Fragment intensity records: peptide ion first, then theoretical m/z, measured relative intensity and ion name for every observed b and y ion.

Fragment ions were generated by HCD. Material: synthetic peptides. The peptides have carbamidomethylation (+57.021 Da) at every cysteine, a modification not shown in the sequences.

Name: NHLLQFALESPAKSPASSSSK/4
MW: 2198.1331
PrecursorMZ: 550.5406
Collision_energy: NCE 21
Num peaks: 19
303.6715 19 b5^2
377.2057 19 b6^2
412.7243 38 b7^2
459.2403 6 y14^3
469.2664 12 b8^2
478.2773 12 b4
523.7775 44 y11^2
531.9421 12 y16^3
533.7877 6 b9^2
567.2935 56 y12^2
606.3358 38 b5
631.8148 75 y13^2
688.3568 100 y14^2
723.8754 50 y15^2
725.3961 6 b13^2
753.4042 25 b6
768.9121 12 b14^2
797.4096 31 y16^2
824.4413 25 b7

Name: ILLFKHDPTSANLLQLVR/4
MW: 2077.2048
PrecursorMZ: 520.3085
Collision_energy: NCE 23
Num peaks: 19
175.1190 4 y1
227.1754 7 b2
258.1686 4 y4^2
274.1874 7 y2
314.7107 5 y5^2
340.2595 2 b3
387.2714 25 y3
446.5786 4 b12^3
484.2733 2 b13^3
515.3300 100 y4
606.3589 2 y11^2
612.3428 5 b11^2
618.0195 3 y16^3
628.4141 11 y5
669.3643 71 b12^2
725.9062 87 b13^2
782.4483 12 b14^2
846.4776 3 b15^2
867.5087 2 b7

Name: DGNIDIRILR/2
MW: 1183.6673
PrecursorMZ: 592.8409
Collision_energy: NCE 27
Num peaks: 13
175.1190 9 y1
287.0986 5 b3
288.2030 1 y2
335.7398 48 y5^2
393.2532 2 y6^2
400.1827 1 b4
401.2871 2 y3
515.2096 3 b5
535.3275 100 y9^2
670.4722 4 y5
784.3948 1 b7
785.4992 1 y6
1010.5629 6 b9

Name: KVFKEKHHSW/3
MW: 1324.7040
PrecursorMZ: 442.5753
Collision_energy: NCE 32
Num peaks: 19
205.0972 81 y1
228.1707 5 b2
292.1292 84 y2
347.6746 8 y5^2
375.2391 11 b3
380.7394 3 b6^2
429.1881 62 y3
476.2434 41 y7^2
503.3340 5 b4
517.7983 16 b8^2
549.7776 100 y8^2
561.3143 16 b9^2
566.2470 43 y4
599.3118 81 y9^2
632.3766 19 b5
694.3420 24 y5
823.3846 43 y6
951.4796 27 y7
1098.5480 5 y8

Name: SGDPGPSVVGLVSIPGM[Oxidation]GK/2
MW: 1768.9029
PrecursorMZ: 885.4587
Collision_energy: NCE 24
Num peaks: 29
204.1343 4 y2
260.0877 3 b3
357.1405 2 b4
408.1911 2 y4
414.1619 6 b5
505.2439 97 y5
511.2147 1 b6
537.3048 7 y11^2
598.2467 3 b7
618.3279 6 y6
678.8814 7 y14^2
697.3151 20 b8
705.3600 20 y7
755.9185 100 y16^2
796.3835 23 b9
804.4284 13 y8
813.4320 5 y17^2
853.4050 3 b10
917.5125 3 y9
966.4891 8 b11
974.5339 26 y10
1065.5575 13 b12
1073.6023 20 y11
1152.5895 3 b13
1172.6708 3 y12
1259.7028 1 y13
1265.6736 13 b14
1356.7555 4 y14
1413.7770 2 y15

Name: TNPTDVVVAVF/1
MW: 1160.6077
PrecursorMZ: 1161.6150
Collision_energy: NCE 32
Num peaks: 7
216.0979 18 b2
313.1506 8 b3
529.2253 38 b5
628.2937 100 b6
727.3621 73 b7
826.4305 27 b8
897.4677 21 b9

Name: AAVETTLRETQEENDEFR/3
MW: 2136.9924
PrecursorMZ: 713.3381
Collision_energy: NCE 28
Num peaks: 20
143.0815 14 b2
175.1190 3 y1
242.1499 14 b3
322.1874 7 y2
371.1925 5 b4
451.2299 6 y3
566.2569 3 y4
680.2998 9 y5
726.8211 9 y11^2
783.3632 15 y12^2
809.3424 9 y6
833.8870 30 y13^2
842.4730 1 b8
884.4108 81 y14^2
938.3850 11 y7
948.9321 100 y15^2
971.5156 2 b9
998.4664 39 y16^2
1033.9849 4 y17^2
1066.4436 4 y8

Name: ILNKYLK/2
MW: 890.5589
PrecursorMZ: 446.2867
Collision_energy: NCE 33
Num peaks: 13
147.1128 45 y1
227.1754 18 b2
260.1969 15 y2
333.2027 7 y5^2
341.2183 3 b3
389.7447 21 y6^2
423.2602 46 y3
469.3133 6 b4
551.3552 22 y4
632.3766 29 b5
665.3981 100 y5
745.4607 4 b6
778.4822 95 y6

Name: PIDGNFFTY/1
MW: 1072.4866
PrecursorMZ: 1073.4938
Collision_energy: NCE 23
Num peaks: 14
211.1441 2 b2
283.1288 2 y2
326.1711 16 b3
383.1925 6 b4
430.1973 5 y3
497.2354 43 b5
577.2657 3 y4
644.3038 97 b6
691.3086 3 y5
748.3301 7 y6
791.3723 100 b7
863.3570 16 y7
892.4199 76 b8
976.4411 3 y8

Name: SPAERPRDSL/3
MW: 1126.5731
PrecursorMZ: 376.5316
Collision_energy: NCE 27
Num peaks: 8
185.0921 4 b2
219.1339 1 y2
372.2116 3 y6^2
436.7329 9 y7^2
455.2305 2 b8^2
472.2514 100 y8^2
520.7778 74 y9^2
587.3148 3 y5

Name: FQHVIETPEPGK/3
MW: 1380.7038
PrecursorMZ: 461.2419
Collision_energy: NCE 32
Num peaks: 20
147.1128 10 y1
204.1343 12 y2
256.6344 2 b4^2
264.1448 22 y5^2
276.1343 2 b2
301.1870 100 y3
314.6687 2 y6^2
377.6978 2 b6^2
413.1932 31 b3
428.2216 1 b7^2
430.2296 4 y4
485.2662 1 y9^2
512.2616 23 b4
527.2824 28 y5
625.3456 10 b5
628.3301 8 y6
754.3882 9 b6
757.3727 4 y7
855.4359 2 b7
870.4567 1 y8

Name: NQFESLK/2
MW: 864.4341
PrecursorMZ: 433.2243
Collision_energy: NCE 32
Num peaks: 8
147.1128 73 y1
243.1088 28 b2
260.1969 36 y2
347.2289 89 y3
390.1772 5 b3
476.2715 92 y4
623.3399 100 y5
751.3985 8 y6

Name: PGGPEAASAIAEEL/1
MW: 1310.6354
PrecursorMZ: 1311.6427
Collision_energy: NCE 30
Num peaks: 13
155.0815 3 b2
212.1030 10 b3
309.1557 11 b4
438.1983 81 b5
509.2354 100 b6
580.2725 99 b7
667.3046 36 b8
738.3417 100 b9
851.4258 88 b10
922.4629 38 b11
1051.5055 28 b12
1100.5470 5 y11
1180.5481 22 b13